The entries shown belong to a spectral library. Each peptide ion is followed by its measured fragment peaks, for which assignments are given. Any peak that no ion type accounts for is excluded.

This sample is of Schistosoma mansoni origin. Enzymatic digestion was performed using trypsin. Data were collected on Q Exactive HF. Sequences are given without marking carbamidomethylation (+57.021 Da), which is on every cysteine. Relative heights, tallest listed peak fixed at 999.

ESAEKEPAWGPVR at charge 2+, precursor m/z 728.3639
(175.118,58) = y1
(199.071,20) = b2-H2O
(201.086,41) = int AE
(270.108,53) = b3-H2O
(428.260,49) = y4
(614.340,36) = y5
(656.289,50) = b6-H2O
(674.299,50) = b6
(782.429,999) = y7
(911.472,353) = y8
(1039.562,238) = y9
(1168.601,44) = y10
Match probability: 99%

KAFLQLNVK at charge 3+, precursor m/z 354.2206
(84.045,371) = imm. Q-NH3
(84.081,551) = imm. K-NH3
(86.097,999) = imm. L/I
(101.071,146) = imm. Q
(120.081,444) = imm. F
(129.102,244) = y1-H2O
(130.086,81) = y1-NH3
(147.112,180) = y1
(182.128,50) = b2-H2O
(183.112,43) = b2-NH3
(200.139,39) = b2
(228.134,131) = int LN
(233.164,185) = int FL-CO
(246.181,101) = y2
(261.159,46) = int FL
(329.196,107) = b3-H2O
(330.180,67) = b3-NH3
(343.197,64) = y3-NH3
(347.207,238) = b3
(360.223,103) = y3
(432.297,39) = a4
(460.290,181) = b4
(473.308,195) = y4
(584.338,290) = y5-NH3
Match probability: 99%